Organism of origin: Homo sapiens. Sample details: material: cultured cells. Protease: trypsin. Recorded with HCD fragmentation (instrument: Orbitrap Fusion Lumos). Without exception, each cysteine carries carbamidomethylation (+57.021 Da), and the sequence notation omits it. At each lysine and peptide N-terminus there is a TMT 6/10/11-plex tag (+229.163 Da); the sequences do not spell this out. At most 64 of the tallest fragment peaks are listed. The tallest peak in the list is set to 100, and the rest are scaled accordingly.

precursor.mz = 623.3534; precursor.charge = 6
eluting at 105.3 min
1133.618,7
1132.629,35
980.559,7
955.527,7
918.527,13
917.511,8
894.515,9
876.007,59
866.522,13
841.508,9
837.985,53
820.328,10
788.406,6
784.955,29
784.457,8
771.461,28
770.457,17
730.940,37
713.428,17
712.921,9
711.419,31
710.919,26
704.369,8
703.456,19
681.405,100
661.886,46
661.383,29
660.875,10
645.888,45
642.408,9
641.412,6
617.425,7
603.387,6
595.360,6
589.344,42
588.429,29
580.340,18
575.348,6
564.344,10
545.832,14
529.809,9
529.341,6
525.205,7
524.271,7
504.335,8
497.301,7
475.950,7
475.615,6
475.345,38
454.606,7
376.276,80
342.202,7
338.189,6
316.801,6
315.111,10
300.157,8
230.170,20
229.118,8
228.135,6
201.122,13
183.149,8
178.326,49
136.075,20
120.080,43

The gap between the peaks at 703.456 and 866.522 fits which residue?
The residue mass of tyrosine (Y) is 163.063, which matches the gap of 163.066.

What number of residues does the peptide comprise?
28 residues.

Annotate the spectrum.
Y immonium = 136.08; IS internal = 201.12; IN internal = 228.14; DL internal = 229.12; cleaved tag = 230.17; IDA internal = 300.16; PGC internal = 315.11; DLI internal = 342.20; y1+ = 376.28; y2+ = 475.35; b6++ = 545.83; b7-H2O++ = 580.34; y3+ = 588.43; b7++ = 589.34; b8++ = 645.89; b9++ = 681.41; y4+ = 703.46; b10++ = 730.94; b11-H2O++ = 771.46; b12++ = 837.99; y5+ = 866.52; y6+ = 980.56

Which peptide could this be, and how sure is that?
DKTISSSLAVVDLIDAIQPGCINYDLVK 99%

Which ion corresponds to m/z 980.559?
Peak m/z 980.559 -> y6+: the last 6 residues (NYDLVK), charge 1+.